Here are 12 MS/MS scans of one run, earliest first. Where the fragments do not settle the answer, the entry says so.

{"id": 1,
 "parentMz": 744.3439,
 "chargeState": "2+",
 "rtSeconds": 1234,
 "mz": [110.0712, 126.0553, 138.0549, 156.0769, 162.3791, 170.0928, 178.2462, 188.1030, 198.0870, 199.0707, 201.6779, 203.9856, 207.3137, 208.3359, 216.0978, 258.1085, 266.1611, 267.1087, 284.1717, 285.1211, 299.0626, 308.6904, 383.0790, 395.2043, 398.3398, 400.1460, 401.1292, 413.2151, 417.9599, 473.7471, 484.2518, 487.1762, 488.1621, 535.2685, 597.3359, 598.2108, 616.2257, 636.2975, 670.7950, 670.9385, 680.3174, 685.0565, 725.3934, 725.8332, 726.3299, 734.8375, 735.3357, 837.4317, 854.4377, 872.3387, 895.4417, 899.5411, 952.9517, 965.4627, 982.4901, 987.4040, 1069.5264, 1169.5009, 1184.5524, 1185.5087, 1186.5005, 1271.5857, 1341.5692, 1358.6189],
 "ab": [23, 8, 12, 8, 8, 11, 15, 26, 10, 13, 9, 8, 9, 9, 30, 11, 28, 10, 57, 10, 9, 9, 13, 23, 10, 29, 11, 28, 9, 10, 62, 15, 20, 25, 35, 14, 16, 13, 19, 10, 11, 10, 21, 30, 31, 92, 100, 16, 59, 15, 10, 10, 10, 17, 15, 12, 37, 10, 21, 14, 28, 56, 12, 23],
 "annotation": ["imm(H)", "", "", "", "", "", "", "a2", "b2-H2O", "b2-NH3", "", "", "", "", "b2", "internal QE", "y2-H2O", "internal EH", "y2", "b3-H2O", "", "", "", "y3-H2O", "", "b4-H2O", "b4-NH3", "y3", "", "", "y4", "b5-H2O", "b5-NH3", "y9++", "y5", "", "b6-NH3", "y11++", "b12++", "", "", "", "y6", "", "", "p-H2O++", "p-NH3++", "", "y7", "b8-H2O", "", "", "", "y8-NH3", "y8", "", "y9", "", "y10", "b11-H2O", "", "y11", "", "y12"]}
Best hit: QSSDSQEQLAEHK picked at isotope +1 (very strong)
Formula: C59H95N19O26
Backbone bonds with an ion: 12 of 12
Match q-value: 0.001
Observed mass: 1486.673 Da (M+1 peak)

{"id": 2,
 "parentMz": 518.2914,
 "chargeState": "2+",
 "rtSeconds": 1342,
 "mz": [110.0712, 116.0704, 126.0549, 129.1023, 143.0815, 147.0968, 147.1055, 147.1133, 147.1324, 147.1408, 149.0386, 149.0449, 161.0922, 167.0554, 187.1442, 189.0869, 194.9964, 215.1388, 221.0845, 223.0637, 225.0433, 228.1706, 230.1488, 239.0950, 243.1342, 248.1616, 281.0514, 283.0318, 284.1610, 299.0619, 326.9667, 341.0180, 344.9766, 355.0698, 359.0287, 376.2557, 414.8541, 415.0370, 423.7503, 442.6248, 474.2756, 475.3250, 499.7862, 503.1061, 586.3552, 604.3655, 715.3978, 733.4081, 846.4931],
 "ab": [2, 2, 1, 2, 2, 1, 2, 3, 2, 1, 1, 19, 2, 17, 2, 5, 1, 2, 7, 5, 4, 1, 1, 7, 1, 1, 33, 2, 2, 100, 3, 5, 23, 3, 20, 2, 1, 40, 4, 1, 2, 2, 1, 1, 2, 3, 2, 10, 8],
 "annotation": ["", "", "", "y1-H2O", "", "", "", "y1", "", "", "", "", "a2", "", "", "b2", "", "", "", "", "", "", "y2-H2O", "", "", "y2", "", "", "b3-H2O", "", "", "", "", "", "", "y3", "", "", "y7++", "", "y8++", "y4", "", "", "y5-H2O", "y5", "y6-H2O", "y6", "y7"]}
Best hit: STIEEVKTK picked at isotope +1 (strong)
Formula: C44H79N11O17
Backbone bonds with an ion: 8 of 8
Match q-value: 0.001
Source protein: Immunoglobulin A1 protease (iga, Q97QP7)
Observed mass: 1034.568 Da (M+1 peak)

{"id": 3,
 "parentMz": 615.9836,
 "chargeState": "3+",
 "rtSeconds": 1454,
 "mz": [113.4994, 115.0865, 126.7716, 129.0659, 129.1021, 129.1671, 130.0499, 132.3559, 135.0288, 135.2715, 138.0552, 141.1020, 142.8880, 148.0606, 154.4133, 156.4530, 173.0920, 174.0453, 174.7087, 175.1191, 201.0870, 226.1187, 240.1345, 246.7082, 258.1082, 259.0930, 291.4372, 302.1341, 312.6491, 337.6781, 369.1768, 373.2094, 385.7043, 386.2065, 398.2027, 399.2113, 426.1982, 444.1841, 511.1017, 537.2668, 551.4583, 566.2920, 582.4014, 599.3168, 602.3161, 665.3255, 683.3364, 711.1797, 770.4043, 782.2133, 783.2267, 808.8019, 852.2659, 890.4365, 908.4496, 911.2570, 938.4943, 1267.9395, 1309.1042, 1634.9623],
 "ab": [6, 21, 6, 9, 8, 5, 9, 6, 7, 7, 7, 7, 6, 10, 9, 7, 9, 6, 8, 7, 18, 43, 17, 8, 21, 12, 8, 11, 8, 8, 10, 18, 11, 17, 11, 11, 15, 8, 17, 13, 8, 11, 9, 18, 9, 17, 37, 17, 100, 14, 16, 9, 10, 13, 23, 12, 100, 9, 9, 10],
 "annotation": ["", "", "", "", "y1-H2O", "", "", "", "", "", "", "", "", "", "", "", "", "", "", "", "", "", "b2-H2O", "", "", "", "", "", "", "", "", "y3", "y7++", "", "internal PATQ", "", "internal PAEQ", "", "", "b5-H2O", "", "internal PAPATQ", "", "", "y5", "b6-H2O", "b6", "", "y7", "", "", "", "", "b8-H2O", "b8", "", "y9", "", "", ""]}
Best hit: EKPAEQPQPAPATQPEK (strong)
Formula: C80H128N22O28
Precursor mass error: +1.2 ppm
Backbone bonds with an ion: 5 of 16
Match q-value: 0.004
Observed mass: 1844.929 Da

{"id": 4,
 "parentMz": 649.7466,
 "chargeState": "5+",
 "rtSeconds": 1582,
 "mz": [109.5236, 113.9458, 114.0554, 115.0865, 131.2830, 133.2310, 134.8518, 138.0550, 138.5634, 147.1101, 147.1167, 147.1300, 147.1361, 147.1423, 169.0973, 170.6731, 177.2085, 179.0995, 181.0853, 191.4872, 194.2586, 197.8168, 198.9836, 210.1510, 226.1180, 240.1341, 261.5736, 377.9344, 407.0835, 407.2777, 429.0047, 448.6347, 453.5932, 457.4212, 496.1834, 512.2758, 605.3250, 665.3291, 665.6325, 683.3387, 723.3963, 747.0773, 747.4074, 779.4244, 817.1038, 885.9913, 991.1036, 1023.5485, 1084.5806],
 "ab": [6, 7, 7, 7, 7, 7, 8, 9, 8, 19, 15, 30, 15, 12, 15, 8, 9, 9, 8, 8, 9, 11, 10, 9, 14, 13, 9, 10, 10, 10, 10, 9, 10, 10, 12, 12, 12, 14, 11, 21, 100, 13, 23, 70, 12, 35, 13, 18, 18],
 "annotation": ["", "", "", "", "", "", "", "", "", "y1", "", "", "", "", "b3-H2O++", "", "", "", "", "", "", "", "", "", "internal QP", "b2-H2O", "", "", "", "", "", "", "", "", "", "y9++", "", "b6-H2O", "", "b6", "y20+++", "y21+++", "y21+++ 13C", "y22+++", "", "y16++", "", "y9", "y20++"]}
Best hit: EKPAEQPQPAPATQPEKPAPKPEKPAEQPK picked at isotope +1 (weak)
Observed mass: 3243.697 Da (M+1 peak)

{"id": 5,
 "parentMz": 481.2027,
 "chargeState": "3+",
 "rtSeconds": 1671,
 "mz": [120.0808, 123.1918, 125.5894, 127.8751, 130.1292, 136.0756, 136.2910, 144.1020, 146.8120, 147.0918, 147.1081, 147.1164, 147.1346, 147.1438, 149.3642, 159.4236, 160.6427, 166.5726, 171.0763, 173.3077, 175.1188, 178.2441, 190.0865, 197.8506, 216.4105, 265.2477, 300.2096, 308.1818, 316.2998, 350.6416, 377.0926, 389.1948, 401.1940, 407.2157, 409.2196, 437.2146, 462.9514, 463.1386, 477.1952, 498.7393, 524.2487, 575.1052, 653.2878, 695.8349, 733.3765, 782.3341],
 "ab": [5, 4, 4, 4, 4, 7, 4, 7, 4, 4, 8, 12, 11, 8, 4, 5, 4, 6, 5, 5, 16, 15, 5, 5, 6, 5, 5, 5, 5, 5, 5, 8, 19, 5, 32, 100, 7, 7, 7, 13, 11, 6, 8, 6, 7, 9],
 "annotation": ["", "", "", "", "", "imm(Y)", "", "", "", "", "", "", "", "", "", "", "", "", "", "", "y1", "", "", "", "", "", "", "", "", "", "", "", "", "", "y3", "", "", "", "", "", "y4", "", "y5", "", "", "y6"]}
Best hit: TDDQQAEEDYAR picked at isotope +1 (strong)
Formula: C57H85N17O27
Backbone bonds with an ion: 5 of 11
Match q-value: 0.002
Observed mass: 1440.586 Da (M+1 peak)

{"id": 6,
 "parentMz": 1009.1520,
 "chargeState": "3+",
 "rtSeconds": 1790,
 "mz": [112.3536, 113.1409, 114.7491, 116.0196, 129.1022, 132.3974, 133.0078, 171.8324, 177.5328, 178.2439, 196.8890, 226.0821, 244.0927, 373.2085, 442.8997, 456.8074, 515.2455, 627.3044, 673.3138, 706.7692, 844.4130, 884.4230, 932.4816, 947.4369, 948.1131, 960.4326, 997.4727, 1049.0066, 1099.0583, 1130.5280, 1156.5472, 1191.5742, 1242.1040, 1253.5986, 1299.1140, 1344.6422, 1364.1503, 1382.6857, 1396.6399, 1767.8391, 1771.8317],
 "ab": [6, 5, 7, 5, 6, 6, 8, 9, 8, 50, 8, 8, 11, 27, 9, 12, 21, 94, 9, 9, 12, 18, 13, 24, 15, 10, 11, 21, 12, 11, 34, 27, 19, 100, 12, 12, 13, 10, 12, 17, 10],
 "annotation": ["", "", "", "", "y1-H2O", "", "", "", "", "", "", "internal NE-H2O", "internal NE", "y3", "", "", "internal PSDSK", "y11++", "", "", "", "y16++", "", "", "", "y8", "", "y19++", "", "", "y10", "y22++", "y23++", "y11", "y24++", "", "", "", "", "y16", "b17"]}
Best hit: IANENTGEVSNKPSDSKPPVEESNQPEK picked at isotope +1 (strong)
Formula: C125H202N36O51
Backbone bonds with an ion: 9 of 27
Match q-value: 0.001
Observed mass: 3024.434 Da (M+1 peak)

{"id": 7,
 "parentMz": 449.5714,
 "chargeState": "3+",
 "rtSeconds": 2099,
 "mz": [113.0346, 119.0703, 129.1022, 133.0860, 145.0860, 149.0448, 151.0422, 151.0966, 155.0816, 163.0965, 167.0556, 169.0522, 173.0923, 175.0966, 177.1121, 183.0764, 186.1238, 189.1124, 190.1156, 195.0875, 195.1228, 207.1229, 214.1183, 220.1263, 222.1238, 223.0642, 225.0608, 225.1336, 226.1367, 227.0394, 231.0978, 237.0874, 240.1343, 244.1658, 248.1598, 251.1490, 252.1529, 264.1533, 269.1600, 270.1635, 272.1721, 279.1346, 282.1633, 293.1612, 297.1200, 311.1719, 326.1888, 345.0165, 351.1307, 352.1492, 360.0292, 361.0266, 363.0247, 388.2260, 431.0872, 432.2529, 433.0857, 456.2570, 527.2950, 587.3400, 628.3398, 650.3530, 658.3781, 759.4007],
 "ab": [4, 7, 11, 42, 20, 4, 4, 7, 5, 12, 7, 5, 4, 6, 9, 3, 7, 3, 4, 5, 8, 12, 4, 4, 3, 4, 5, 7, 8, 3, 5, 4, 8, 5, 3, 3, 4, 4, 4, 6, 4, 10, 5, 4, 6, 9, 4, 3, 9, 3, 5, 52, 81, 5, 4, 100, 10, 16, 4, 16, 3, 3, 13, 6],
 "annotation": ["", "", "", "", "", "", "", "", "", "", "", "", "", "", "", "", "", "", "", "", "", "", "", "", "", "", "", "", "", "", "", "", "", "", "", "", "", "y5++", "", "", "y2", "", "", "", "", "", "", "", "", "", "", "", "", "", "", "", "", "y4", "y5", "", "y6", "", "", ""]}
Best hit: EIVSTSTTAPSPR picked at isotope +1 (weak)
Observed mass: 1345.692 Da (M+1 peak)

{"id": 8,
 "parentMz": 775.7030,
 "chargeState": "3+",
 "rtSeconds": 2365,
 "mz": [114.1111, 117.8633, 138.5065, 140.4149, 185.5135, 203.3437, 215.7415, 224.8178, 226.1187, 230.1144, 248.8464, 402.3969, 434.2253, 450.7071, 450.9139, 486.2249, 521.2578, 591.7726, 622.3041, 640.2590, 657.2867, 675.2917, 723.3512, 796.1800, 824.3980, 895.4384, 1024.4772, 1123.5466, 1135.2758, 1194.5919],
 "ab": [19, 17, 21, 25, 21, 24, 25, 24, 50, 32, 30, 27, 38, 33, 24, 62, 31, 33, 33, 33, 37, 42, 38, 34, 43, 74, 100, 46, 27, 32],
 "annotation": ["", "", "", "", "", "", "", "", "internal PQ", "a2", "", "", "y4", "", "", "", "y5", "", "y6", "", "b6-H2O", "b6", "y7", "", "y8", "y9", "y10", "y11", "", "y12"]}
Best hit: QETQTSPQAASAVEATTTSSEAK picked at isotope +2 (strong)
Formula: C93H155N27O42
Backbone bonds with an ion: 10 of 22
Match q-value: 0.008
Observed mass: 2324.087 Da (M+2 peak)

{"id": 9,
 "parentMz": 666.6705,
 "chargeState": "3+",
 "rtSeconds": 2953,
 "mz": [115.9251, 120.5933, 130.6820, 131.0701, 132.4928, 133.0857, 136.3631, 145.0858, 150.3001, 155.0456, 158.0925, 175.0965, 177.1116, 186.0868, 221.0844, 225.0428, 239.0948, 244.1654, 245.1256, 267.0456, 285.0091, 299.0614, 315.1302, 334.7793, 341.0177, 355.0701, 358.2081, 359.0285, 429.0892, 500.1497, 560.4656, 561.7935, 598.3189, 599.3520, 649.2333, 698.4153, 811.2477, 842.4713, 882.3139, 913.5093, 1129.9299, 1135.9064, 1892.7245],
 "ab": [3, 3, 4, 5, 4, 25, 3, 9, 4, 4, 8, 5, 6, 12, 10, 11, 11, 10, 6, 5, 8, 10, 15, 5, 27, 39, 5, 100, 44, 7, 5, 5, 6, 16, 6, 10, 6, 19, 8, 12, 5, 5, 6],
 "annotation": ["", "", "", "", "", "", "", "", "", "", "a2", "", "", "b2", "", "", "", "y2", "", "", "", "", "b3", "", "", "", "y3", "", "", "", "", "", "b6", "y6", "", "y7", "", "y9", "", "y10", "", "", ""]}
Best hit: NAEVLADENQAGSVGIANPK picked at isotope +1 (strong)
Formula: C83H137N25O32
Backbone bonds with an ion: 9 of 19
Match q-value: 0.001
Observed mass: 1996.990 Da (M+1 peak)

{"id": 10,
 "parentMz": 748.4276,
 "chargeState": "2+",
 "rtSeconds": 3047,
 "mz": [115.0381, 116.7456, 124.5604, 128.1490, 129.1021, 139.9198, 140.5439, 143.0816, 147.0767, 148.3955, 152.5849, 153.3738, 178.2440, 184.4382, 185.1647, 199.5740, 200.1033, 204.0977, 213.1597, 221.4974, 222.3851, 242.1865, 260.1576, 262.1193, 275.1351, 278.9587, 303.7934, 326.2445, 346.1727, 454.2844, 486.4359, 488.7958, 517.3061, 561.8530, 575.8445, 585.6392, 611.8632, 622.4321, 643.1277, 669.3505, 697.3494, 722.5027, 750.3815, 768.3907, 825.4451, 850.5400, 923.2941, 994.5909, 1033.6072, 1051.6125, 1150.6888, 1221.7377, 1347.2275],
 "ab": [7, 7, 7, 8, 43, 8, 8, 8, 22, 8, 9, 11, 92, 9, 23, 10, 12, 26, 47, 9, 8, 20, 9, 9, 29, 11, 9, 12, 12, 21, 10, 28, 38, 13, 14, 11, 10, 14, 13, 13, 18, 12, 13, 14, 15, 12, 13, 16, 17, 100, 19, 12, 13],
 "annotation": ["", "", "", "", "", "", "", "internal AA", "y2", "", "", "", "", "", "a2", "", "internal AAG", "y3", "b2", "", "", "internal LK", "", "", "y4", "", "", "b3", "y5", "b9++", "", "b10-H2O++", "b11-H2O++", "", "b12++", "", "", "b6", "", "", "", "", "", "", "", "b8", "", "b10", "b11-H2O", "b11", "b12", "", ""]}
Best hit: VLLKPAVEGSGVAAGGA (very strong)
Formula: C66H114N18O21
Precursor mass error: +0.0 ppm
Backbone bonds with an ion: 11 of 16
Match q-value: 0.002
Source protein: Small ribosomal subunit protein uS5 (rpsE, P66581)
Observed mass: 1494.841 Da
Termini: one end was not made by the enzyme

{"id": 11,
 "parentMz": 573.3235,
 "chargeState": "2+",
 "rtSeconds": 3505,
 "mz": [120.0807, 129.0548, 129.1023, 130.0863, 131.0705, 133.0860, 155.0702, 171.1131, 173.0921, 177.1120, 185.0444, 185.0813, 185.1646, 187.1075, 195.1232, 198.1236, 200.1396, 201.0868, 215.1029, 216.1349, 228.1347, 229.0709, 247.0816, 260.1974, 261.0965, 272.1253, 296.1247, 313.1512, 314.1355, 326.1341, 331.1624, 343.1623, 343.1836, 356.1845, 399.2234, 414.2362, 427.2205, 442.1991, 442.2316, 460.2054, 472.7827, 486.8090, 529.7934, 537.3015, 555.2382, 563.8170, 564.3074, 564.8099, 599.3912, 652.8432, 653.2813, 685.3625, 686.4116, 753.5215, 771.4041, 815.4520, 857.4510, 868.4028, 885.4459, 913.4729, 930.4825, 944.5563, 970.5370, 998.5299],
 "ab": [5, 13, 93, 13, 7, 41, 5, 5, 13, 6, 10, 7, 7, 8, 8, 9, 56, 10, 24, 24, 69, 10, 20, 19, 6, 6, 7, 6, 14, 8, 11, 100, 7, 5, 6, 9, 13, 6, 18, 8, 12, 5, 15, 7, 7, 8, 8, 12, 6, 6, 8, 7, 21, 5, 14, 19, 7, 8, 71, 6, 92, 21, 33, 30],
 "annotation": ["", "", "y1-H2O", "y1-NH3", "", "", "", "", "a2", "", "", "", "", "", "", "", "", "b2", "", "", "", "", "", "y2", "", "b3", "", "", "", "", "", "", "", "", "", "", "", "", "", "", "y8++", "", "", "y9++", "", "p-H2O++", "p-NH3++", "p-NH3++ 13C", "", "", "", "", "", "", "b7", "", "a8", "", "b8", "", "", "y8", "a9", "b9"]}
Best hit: AEATRLENIK picked at isotope +1 (very strong)
Formula: C48H85N15O17
Backbone bonds with an ion: 6 of 9
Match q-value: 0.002
Observed mass: 1144.632 Da (M+1 peak)

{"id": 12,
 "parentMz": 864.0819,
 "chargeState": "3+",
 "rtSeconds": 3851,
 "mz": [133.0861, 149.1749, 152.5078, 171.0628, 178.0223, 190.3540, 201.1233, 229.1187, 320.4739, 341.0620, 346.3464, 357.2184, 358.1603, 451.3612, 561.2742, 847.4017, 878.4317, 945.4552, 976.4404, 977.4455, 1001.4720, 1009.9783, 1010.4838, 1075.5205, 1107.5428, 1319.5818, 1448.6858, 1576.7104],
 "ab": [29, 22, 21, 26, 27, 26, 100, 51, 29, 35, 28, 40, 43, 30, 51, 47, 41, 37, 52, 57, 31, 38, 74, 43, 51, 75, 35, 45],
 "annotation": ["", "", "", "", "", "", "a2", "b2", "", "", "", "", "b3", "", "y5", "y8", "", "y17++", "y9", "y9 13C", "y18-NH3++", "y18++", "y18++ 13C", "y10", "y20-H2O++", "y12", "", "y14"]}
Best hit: DLENVETVIEKEDVETNASNGQR picked at isotope +1 (strong)
Formula: C105H173N31O45
Backbone bonds with an ion: 10 of 22
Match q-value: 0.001
Observed mass: 2589.224 Da (M+1 peak)

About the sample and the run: The sample under study is from Streptococcus pneumoniae. Surface proteomics of 11 genetically diverse clinical Streptococcus pneumoniae strains, selected by pan-genome analysis, to find species-specific protein and peptide biomarkers for diagnostics and treatment targets. Each strain was surface-shaved with trypsin in three biological replicates and analysed by label-free LC-MS/MS. Conditions of this sample: strain: CCUG 17113; material: intact cells (surface-shaved peptides); medium: Columbia agar with 5% horse blood; time: 18 h (stationary phase); extract: trypsin surface shaving; method: Orbitrap Fusion Lumos, DDA. Enzyme used for proteolysis: trypsin.